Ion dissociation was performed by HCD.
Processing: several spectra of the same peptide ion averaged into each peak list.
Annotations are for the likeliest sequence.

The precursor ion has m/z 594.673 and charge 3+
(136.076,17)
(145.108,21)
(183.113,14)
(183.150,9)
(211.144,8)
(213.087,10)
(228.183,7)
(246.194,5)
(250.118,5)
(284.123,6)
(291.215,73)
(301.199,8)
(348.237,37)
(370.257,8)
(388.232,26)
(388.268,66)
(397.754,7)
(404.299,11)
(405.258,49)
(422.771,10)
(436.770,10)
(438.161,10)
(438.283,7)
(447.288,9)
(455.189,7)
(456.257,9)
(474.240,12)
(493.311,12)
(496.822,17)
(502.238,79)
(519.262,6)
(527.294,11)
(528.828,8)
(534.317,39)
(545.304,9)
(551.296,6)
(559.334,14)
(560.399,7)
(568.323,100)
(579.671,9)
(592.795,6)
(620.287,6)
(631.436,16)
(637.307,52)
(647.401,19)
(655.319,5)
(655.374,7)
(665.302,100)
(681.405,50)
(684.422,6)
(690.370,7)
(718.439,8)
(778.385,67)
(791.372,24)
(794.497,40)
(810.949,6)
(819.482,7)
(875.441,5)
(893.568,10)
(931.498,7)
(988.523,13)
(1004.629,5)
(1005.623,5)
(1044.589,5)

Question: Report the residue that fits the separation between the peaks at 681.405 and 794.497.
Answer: Subtraction gives 113.092, which matches the residue mass of leucine or isoleucine (L/I) (113.084).

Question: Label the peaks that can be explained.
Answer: y1 +K[iTRAQ4plex] (291.22), y2 +N (405.26), y3 +Y (568.32), y4 +L (681.41), y5 +I (794.50), y7 +PL (1004.63), b3 +[iTRAQ4plex]-ENN (502.24), b4 +Y (665.30), b5 +L (778.39), b6 +P (875.44), b7 +L (988.52), y2-NH3 (388.23), y3-NH3 (551.30), a3 (474.24), a4 (637.31), int(LP-CO) (183.15), int(LP) (211.14), immonium Y (136.08), whole tag (145.11), y7 M+1 (1005.62)

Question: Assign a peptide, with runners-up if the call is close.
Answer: {"[iTRAQ4plex]-ENNYLPLILYNK[iTRAQ4plex]": "firm"}

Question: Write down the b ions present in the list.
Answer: b3, b4, b5, b6 and b7.

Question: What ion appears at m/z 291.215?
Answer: Peak at m/z 291.215, assigned y1: the last residue (K), charge 1+.